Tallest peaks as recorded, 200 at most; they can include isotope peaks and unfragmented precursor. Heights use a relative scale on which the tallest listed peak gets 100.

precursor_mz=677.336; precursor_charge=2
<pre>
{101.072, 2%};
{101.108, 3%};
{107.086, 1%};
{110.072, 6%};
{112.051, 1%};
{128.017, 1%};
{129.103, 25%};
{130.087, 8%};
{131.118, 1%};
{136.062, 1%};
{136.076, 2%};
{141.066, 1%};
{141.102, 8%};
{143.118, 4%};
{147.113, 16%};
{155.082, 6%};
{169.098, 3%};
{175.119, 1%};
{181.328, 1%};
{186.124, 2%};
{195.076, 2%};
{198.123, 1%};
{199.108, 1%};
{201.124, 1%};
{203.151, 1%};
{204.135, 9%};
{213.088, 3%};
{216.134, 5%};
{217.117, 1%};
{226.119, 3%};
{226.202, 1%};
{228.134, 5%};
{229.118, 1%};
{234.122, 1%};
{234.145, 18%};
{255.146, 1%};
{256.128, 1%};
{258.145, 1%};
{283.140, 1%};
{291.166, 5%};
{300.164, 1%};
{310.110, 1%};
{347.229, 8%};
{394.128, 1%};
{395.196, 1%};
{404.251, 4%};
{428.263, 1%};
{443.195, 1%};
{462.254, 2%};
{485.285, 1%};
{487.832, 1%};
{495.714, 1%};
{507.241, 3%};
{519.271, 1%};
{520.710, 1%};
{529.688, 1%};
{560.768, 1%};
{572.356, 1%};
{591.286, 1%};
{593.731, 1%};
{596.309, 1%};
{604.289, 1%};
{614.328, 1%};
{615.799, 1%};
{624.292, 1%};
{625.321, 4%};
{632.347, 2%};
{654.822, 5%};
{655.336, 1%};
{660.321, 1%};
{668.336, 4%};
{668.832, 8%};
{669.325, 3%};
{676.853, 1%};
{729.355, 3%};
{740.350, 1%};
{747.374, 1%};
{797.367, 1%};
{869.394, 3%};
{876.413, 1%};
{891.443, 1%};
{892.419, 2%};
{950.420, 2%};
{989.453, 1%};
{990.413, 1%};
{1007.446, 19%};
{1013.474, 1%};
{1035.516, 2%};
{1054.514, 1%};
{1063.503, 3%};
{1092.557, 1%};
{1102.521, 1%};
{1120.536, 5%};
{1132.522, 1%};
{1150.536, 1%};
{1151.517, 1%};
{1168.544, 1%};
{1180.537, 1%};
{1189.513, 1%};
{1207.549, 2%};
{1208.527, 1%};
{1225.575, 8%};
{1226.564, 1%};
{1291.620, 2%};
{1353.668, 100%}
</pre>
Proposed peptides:
- KGNK(+57.02)EDYDLSK 70%
Neutral mass: 1352.657 Da
Fragment matches:
y1+ 147.113
y2+ 234.145
y3+ 347.229
y4+ 462.254
y5+ 625.321
y6+ 740.350
y7+ 869.394
y8+ 1054.514
y9+ 1168.544
y10+ 1225.575
b2+ 186.124
b3+ 300.164
b4+ 485.285
b5+ 614.328
b6+ 729.355
b7+ 892.419
b8+ 1007.446
b9+ 1120.536
b9++ 560.768
b10++ 604.289
y1-H2O+ 129.103
y1-NH3+ 130.087
y2-H2O+ 216.134
y2-NH3+ 217.117
y9-H2O+ 1150.536
y9-NH3+ 1151.517
b2-NH3+ 169.098
b3-NH3+ 283.140
b8-NH3+ 990.413
b8-NH3++ 495.714
b9-H2O+ 1102.521
a1+ 101.108
precursor-H2O++ 668.336
precursor-NH3++ 668.832
precursor+ 1353.668
int DYD 394.128
immonium Y 136.076

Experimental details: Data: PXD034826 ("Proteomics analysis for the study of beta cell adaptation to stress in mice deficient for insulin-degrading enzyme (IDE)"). The material is from Mus musculus. Experimental condition: strain: NOD; material: pancreatic islets. The proteins underwent trypsin digestion. For these measurements the instrument was timsTOF. Peaks come from MaxQuant's processed lists, in which most multiply charged fragments are given as 1+.